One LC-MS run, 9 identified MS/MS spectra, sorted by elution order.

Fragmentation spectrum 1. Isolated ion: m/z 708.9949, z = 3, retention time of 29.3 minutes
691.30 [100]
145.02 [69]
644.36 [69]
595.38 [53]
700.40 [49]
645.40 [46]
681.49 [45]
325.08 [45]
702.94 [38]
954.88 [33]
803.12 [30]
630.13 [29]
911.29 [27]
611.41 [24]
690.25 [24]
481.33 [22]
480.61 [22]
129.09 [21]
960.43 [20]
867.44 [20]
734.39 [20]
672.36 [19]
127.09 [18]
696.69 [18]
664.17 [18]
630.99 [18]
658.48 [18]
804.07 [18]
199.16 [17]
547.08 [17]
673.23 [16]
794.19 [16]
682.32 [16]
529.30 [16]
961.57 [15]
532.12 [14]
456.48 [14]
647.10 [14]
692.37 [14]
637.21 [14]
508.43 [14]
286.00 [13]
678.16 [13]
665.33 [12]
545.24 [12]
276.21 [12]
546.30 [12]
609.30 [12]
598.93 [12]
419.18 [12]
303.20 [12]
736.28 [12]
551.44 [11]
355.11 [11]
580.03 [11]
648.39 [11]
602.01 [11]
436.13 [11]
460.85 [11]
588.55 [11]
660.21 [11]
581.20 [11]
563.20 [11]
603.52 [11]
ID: ESSSEDQTAKTPESTENRK via the M+1 peak (confidence 99%)
PTMs: none
Backbone bonds with an ion: 8 of 18
What each peak is: 129.09 y1-H2O, 199.16 b2-H2O, 276.21 a3, 303.20 y2, 529.30 y4-NH3, 595.38 y10^2, 681.49 y12^2, 702.94 parent-H2O^3, 734.39 y6, 803.12 y14^2, 867.44 y15^2, 911.29 b17^2 or y16^2, 954.88 y17^2, 960.43 y8, 961.57 y8 13C

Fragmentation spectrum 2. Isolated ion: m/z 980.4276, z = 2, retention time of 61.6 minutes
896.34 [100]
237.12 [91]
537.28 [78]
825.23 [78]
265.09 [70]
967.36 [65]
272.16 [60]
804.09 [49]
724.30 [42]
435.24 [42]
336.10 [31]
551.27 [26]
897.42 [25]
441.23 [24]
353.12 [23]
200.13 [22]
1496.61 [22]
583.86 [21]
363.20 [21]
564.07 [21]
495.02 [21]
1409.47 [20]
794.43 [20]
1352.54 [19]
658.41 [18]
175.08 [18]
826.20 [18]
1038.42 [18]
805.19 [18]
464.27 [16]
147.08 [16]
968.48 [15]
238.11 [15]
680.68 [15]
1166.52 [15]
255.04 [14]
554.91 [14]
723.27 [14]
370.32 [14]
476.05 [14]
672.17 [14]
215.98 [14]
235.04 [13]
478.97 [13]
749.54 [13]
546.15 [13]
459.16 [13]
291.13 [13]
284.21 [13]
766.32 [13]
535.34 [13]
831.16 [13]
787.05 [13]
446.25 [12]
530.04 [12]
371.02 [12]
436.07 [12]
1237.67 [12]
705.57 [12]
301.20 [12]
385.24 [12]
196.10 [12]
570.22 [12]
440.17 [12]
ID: TYAQSGN(+0.98)AQAAATC(+57.02)EYPR (confidence 99%)
PTMs: deamidation on N7 and carbamidomethylation on C14
Precursor error: -1.1 ppm
Backbone bonds with an ion: 15 of 17
What each peak is: 175.08 y1, 237.12 a2, 255.04 y2-NH3, 265.09 b2, 272.16 y2, 336.10 b3, 435.24 y3, 436.07 y3 13C, 446.25 b4-H2O, 464.27 b4, 546.15 y4-H2O, 551.27 b5, 583.86 y10^2, 705.57 y13^2, 723.27 b7, 724.30 y5, 766.32 a8, 794.43 b8, 825.23 y6, 826.20 y6 13C, 896.34 y7, 897.42 y7 13C, 967.36 y8, 968.48 y8 13C, 1038.42 y9, 1166.52 y10, 1237.67 y11, 1352.54 y12, 1409.47 y13, 1496.61 y14

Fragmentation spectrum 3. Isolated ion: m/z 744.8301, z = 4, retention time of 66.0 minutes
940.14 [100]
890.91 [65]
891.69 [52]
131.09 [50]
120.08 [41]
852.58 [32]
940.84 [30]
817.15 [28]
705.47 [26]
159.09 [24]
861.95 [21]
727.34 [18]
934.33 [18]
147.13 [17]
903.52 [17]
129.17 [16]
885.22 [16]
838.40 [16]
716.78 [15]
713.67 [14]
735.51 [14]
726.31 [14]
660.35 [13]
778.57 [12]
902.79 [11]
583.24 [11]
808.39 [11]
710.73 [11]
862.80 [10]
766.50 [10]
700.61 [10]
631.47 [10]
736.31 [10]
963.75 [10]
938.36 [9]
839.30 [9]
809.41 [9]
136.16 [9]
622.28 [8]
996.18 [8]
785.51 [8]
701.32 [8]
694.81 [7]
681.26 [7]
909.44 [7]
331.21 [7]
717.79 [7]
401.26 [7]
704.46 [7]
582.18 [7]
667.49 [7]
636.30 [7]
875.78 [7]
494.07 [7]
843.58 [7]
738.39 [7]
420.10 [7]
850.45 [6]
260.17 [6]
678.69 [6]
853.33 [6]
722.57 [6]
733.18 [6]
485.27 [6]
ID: SAFSC(+57.02)FHHSTEEVKGSDC(+57.02)ASEYQALK via the M+1 peak (confidence 99%)
PTMs: carbamidomethylation on C5 and carbamidomethylation on C18
Backbone bonds with an ion: 12 of 25
What each peak is: 120.08 immonium F, 129.17 y1-H2O, 131.09 a2, 136.16 immonium Y, 147.13 y1, 159.09 b2, 260.17 y2, 331.21 y3, 622.28 y5, 710.73 b12^2, 713.67 b19^3 or y19^3, 778.57 y14^2, 838.40 y7, 839.30 y7 13C, 852.58 b15^2, 861.95 y22^3, 890.91 y23^3, 909.44 y8, 940.14 y24^3, 963.75 y25^3

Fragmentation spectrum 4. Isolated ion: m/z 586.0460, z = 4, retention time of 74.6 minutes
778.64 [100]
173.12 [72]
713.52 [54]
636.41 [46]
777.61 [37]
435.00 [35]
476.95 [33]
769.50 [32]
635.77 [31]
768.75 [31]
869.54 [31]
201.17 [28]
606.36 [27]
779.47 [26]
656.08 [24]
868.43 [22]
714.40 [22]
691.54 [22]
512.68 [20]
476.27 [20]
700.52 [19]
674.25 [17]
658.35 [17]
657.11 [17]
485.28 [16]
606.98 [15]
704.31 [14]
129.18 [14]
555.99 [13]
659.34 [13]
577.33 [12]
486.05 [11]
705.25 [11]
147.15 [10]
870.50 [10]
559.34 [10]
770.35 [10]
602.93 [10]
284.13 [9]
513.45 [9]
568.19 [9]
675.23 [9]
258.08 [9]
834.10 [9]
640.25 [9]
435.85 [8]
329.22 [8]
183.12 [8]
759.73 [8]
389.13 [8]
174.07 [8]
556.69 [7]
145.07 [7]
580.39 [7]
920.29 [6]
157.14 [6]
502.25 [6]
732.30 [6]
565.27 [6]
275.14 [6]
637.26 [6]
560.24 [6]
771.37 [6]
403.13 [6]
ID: GGC(+57.02)NITAIQDVTGAHIDVDKQK via the M+1 peak (confidence 99%)
PTMs: carbamidomethylation on C3
Backbone bonds with an ion: 11 of 21
What each peak is: 147.15 y1, 258.08 y2-NH3 or b3-NH3, 389.13 b4, 403.13 y3, 485.28 b5-NH3, 502.25 b5, 565.27 b11^2, 606.36 y11^2, 656.08 y12^2, 674.25 b7, 675.23 b7 13C, 713.52 y13^2, 732.30 y6, 777.61 y14^2, 834.10 y15^2, 869.54 y16^2, 920.29 y17^2

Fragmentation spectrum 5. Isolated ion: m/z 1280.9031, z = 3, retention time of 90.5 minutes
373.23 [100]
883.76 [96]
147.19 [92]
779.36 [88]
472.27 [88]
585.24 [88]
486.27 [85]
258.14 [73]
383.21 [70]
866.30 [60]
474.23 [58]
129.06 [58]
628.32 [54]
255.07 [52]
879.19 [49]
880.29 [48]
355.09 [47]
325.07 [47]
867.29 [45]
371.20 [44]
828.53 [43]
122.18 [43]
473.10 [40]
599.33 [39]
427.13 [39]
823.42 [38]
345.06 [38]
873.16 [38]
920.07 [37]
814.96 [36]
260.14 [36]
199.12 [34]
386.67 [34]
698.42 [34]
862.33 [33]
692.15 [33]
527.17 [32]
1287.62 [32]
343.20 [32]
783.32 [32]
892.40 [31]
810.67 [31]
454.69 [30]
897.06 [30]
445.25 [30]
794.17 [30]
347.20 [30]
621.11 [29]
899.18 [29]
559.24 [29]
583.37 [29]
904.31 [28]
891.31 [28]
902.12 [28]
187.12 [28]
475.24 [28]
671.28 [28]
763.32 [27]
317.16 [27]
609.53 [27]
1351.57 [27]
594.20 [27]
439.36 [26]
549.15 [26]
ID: VDTGVILEEGELKDDGEDSEMQVDAPSDSSAM(+15.99)AQQK via the M+1 peak (confidence 90%)
PTMs: oxidation on M32
Backbone bonds with an ion: 13 of 35
What each peak is: 129.06 y1-H2O, 147.19 y1, 187.12 a2, 373.23 b4, 472.27 b5, 474.23 y4, 583.37 y11^2, 585.24 b6, 621.11 y5, 692.15 y6, 698.42 b7, 779.36 y7, 866.30 y8, 920.07 y17^2, 1351.57 y13

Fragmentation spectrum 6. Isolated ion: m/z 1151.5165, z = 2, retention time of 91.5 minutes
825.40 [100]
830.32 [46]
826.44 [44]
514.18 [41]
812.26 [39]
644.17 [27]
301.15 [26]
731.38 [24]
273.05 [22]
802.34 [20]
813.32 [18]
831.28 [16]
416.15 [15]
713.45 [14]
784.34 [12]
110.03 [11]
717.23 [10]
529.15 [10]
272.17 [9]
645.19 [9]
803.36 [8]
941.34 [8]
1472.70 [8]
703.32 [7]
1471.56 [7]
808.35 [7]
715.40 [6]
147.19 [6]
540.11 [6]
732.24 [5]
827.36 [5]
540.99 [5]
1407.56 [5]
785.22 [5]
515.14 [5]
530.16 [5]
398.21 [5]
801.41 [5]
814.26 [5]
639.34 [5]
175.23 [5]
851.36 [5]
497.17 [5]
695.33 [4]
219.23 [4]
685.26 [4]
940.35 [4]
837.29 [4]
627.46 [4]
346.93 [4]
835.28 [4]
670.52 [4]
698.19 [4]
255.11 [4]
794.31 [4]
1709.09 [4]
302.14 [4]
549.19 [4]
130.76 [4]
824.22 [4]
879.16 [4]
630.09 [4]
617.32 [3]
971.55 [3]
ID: HYDLDSVPM(+15.99)TWDPVDQNPR via the M+1 peak (confidence 99%)
PTMs: oxidation on M9
Backbone bonds with an ion: 11 of 18
What each peak is: 175.23 y1, 255.11 y2-NH3, 272.17 y2, 273.05 a2, 301.15 b2, 398.21 b3-H2O, 416.15 b3, 497.17 y4-NH3, 514.18 y4, 515.14 y4 13C, 529.15 b4, 644.17 b5, 645.19 b5 13C, 703.32 a6, 713.45 b6-H2O, 731.38 b6, 732.24 b6 13C, 802.34 a7, 808.35 y7-NH3, 812.26 b7-H2O, 813.32 b7-H2O 13C, 825.40 y7, 826.44 y7 13C, 830.32 b7, 831.28 b7 13C, 940.35 y8, 1471.56 y12

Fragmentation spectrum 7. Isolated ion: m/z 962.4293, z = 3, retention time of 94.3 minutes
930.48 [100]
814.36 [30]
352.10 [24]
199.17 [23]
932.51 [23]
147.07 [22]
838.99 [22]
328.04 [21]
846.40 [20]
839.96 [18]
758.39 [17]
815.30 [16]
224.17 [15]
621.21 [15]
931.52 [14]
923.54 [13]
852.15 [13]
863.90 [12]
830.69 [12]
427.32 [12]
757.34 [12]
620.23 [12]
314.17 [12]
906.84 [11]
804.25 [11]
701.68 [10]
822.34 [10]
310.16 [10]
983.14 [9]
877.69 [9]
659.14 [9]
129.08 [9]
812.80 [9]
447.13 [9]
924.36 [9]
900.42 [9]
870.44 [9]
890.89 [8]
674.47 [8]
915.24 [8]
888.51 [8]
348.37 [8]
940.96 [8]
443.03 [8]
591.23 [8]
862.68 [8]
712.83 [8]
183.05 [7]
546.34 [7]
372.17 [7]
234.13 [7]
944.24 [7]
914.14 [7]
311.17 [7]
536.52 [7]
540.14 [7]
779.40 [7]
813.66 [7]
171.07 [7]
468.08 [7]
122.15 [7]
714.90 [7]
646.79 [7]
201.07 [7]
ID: DTDPTEVYTWGDNTNFTLGHGSQNSK via the M+1 peak (confidence 90%)
PTMs: none
Backbone bonds with an ion: 8 of 25
What each peak is: 129.08 y1-H2O, 147.07 y1, 234.13 y2, 314.17 b3-H2O, 620.23 y6, 659.14 b6, 757.34 y7, 758.39 b7, 814.36 y8, 815.30 y8 13C, 838.99 y16^2

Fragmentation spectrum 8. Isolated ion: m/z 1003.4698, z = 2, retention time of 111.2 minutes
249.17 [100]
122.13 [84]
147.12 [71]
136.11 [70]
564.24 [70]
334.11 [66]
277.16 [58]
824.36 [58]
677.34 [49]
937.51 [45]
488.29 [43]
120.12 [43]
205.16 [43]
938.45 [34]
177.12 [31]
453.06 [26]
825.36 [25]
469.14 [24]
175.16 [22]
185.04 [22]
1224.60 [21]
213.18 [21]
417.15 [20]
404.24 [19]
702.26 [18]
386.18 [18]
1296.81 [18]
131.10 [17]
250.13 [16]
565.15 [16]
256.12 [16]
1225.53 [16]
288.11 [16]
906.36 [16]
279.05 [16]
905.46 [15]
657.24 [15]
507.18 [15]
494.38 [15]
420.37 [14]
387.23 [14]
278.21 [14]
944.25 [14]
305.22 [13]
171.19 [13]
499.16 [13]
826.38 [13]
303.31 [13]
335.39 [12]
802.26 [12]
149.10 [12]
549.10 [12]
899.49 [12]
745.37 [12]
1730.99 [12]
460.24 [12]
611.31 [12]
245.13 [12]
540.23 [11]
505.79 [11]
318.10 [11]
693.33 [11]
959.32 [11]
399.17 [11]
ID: YIGFETAN(+0.98)GDIFIC(+57.02)TQR (confidence 90%)
PTMs: deamidation on N8 and carbamidomethylation on C14
Precursor error: -0.0 ppm
Backbone bonds with an ion: 10 of 16
What each peak is: 120.12 immonium F, 175.16 y1, 249.17 a2, 277.16 b2, 303.31 y2, 334.11 b3, 386.18 y3-H2O, 404.24 y3, 564.24 y4, 565.15 y4 13C, 677.34 y5, 693.33 b6-H2O, 824.36 y6, 825.36 y6 13C, 937.51 y7, 938.45 y7 13C, 1224.60 y10, 1225.53 y10 13C

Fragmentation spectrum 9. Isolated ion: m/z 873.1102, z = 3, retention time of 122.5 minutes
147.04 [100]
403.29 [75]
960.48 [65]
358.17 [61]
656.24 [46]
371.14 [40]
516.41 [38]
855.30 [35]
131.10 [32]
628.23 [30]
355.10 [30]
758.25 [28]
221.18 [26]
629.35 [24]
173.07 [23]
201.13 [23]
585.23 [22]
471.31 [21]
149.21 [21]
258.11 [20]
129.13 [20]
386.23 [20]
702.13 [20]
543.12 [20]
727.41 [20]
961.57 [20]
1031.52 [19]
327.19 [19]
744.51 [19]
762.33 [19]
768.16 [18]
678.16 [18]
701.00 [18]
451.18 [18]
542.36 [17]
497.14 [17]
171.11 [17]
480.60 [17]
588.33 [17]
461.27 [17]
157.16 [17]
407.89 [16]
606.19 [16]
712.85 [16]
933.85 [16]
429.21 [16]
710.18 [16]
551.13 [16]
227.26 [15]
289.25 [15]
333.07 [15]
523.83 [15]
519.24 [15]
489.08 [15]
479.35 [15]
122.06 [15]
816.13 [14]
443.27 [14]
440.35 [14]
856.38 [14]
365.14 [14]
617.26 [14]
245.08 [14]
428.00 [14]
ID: SLNFGSLPGAVTAPC(+57.02)LAPTGVSWADK via the M+1 peak (confidence 90%)
PTMs: carbamidomethylation on C15
Backbone bonds with an ion: 6 of 25
What each peak is: 129.13 y1-H2O, 147.04 y1, 173.07 a2, 201.13 b2, 245.08 y2-NH3, 333.07 y3, 516.41 y10^2, 519.24 y4 or b5, 588.33 b6-H2O or y5-H2O, 606.19 y5 or b6, 762.33 y7, 960.48 y9, 961.57 y9 13C, 1031.52 y10

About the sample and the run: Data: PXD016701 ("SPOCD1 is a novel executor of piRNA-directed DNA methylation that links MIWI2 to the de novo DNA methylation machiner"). The sample derives from Mus musculus. Sample conditions: material: foetal testis; time: embryonic day 16.5; genotype: wild type; treatment: benzonase; extract: anti-HA immunoprecipitation. The protease used was trypsin. Tandem mass spectra were obtained on Orbitrap Fusion Lumos by means of HCD fragmentation. Fragment tolerance: 0.5 m/z.